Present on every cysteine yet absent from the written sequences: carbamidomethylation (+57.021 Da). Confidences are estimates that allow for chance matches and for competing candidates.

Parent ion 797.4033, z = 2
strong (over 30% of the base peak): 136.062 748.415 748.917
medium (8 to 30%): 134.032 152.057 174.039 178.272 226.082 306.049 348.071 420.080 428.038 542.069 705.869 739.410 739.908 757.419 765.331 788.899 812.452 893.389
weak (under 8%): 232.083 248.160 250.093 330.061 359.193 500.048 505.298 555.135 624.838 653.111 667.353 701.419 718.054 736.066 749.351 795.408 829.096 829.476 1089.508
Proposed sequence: unidentified
Precursor neutral mass: 1592.792 Da

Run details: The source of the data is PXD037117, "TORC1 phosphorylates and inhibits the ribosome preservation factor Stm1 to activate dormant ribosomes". The study covers Saccharomyces cerevisiae and Homo sapiens. Tandem mass spectra were obtained on Orbitrap Fusion Lumos.